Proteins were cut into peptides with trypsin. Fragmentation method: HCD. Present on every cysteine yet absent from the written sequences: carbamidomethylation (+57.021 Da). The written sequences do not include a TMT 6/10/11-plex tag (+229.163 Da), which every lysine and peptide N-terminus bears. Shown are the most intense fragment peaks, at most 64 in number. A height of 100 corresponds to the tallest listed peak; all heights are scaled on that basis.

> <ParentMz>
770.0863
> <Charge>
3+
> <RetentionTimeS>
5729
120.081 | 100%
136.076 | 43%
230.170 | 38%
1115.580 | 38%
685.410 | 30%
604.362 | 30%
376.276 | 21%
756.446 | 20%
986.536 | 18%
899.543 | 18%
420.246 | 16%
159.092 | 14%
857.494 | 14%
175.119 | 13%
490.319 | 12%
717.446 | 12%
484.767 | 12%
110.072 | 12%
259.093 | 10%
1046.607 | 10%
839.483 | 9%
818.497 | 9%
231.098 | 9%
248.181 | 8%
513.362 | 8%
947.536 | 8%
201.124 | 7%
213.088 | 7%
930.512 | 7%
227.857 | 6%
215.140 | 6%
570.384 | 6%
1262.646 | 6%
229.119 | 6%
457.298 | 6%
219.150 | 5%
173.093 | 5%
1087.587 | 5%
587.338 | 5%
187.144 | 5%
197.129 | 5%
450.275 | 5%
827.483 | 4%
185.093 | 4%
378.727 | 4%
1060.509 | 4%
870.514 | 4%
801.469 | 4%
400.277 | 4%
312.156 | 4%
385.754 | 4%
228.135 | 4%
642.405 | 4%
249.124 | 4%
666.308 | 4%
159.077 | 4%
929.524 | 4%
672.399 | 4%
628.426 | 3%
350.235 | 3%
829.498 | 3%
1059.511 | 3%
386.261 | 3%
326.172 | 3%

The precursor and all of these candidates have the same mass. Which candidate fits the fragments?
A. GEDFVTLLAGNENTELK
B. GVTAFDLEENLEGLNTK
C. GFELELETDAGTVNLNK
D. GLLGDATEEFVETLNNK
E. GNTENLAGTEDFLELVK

Which one? D, GLLGDATEEFVETLNNK. Ion matches (b and y): 1 for A, 2 for B, 3 for C, 16 for D and 2 for E.

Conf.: 0.99
Annotated peaks:
  120.081 immonium F
  230.170 tag ion
  1115.580 b(9)
  685.410 b(5)
  604.362 y(3)
  376.276 y(1)
  756.446 b(6)
  986.536 b(8)
  857.494 b(7)
  490.319 y(2)
  717.446 y(4)
  259.093 int(EE)
  1046.607 y(7)
  839.483 b(7)-H2O
  818.497 y(5)
  231.098 int(TE)
  513.362 b(3)
  947.536 y(6)
  201.124 int(VE-CO)
  213.088 int(TE-H2O)
  930.512 y(6)-NH3
  215.140 int(TL)
  570.384 b(4)
  1262.646 b(10)
  229.119 int(VE)
  173.093 int(AT)
  1087.587 a(9)
  587.338 y(3)-NH3
  187.144 int(TL-CO)
  197.129 int(TL-H2O)
  801.469 y(5)-NH3
  400.277 b(2)
  228.135 int(LN)
  929.524 y(6)-H2O
  829.498 a(7)